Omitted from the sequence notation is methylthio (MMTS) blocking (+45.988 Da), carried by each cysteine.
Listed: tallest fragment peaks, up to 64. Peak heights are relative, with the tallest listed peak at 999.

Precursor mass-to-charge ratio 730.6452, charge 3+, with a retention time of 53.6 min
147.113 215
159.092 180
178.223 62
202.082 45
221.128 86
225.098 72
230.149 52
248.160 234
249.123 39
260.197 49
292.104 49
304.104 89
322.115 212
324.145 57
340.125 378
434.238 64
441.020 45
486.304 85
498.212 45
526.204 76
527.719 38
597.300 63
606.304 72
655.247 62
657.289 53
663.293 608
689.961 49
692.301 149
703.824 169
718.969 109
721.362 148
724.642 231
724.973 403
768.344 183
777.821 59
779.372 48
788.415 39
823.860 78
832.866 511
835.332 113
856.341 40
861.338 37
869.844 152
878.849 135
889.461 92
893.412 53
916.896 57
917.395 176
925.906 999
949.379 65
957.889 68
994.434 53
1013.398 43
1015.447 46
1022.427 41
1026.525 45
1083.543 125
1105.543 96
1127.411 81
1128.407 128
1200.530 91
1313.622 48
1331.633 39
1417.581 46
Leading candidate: DSHWEENRNENSGNSWTK, high, 99%
Formula: C90H128N30O35
Bond coverage: 13 of 17
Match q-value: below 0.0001
Source protein: MKIAA3013 protein (Scaf11, Q6ZPE9)
What each peak is:
147.113 215 y1
159.092 180 immonium W
178.223 62 unassigned
202.082 45 int. NS
221.128 86 unassigned
225.098 72 int. SH
230.149 52 y2-H2O
248.160 234 y2
249.123 39 unassigned
260.197 49 unassigned
292.104 49 unassigned
304.104 89 unassigned
322.115 212 b3-H2O
324.145 57 int. HW
340.125 378 b3
434.238 64 y3
441.020 45 unassigned
486.304 85 unassigned
498.212 45 a4
526.204 76 b4
527.719 38 b8 2+
597.300 63 unassigned
606.304 72 unassigned
655.247 62 b5
657.289 53 unassigned
663.293 608 y16 3+
689.961 49 unassigned
692.301 149 y17 3+
703.824 169 y12 2+
718.969 109 unassigned
721.362 148 unassigned
724.642 231 precursor-H2O 3+
724.973 403 precursor-NH3 3+
768.344 183 y13 2+
777.821 59 unassigned
779.372 48 y7
788.415 39 unassigned
823.860 78 y14-H2O 2+
832.866 511 y14 2+
835.332 113 b14 2+
856.341 40 unassigned
861.338 37 unassigned
869.844 152 b15-H2O 2+
878.849 135 b15 2+
889.461 92 unassigned
893.412 53 y8
916.896 57 y15-H2O 2+
917.395 176 y15-NH3 2+
925.906 999 y15 2+
949.379 65 unassigned
957.889 68 unassigned
994.434 53 y16 2+
1013.398 43 b17-H2O 2+
1015.447 46 unassigned
1022.427 41 unassigned
1026.525 45 unassigned
1083.543 125 unassigned
1105.543 96 unassigned
1127.411 81 unassigned
1128.407 128 unassigned
1200.530 91 unassigned
1313.622 48 unassigned
1331.633 39 unassigned
1417.581 46 unassigned

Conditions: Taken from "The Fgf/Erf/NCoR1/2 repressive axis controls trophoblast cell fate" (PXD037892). Sampled organism(s): Mus musculus. Digestion was done with trypsin. How were the ions fragmented? By HCD.